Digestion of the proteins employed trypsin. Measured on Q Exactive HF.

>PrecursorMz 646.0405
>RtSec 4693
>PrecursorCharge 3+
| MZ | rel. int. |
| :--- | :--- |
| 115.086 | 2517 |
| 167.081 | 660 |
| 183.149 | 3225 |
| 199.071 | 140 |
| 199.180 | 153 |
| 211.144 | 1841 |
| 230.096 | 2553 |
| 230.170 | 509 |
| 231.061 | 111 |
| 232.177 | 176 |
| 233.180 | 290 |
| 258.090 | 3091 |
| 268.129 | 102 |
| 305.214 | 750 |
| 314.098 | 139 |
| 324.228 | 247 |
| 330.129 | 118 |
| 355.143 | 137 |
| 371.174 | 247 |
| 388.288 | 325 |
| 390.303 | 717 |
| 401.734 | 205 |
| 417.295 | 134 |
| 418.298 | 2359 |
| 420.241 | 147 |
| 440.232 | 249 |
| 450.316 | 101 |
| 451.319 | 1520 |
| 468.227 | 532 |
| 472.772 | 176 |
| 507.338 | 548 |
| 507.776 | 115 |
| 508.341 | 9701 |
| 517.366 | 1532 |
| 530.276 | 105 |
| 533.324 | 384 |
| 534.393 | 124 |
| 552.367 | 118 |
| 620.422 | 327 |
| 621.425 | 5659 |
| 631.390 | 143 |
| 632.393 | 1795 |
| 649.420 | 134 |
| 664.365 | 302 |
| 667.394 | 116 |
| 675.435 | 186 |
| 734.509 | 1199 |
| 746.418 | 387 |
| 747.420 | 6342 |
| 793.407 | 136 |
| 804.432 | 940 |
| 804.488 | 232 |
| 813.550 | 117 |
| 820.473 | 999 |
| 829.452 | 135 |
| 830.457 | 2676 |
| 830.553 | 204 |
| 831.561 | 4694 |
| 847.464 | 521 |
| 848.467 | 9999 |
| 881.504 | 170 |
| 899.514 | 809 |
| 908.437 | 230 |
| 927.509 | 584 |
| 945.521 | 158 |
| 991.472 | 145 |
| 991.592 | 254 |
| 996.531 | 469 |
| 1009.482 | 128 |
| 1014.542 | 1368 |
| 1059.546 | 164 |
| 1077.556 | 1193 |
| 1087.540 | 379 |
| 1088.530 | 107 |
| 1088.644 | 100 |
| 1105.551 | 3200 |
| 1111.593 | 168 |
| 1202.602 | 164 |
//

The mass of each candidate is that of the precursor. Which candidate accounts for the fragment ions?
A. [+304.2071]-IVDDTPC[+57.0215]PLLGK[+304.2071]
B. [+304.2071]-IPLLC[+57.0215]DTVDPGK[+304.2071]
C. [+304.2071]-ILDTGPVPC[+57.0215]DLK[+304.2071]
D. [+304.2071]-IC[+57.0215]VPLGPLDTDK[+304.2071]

A. b and y ions matched: 15 for A, 3 for B, 4 for C and 3 for D.

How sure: 0.99
Labelled peaks:
183.149 → PL-CO internal
211.144 → PL internal
230.096 → PC[+57.0215]-CO internal
231.061 → DD internal
258.090 → PC[+57.0215] internal
305.214 → intact tag
324.228 → PLL internal
330.129 → VDD internal
355.143 → PC[+57.0215]P internal
371.174 → C[+57.0215]PL internal
390.303 → a1
418.298 → b1
451.319 → y1
468.227 → PC[+57.0215]PL internal
508.341 → y2
517.366 → b2
621.425 → y3
632.393 → b3
734.509 → y4
747.420 → b4
820.473 → a5
830.457 → b5-H2O
831.561 → y5
848.467 → b5
927.509 → b6-H2O
945.521 → b6
991.592 → y6
1077.556 → a7
1087.540 → b7-H2O
1088.644 → y7
1105.551 → b7
1202.602 → b8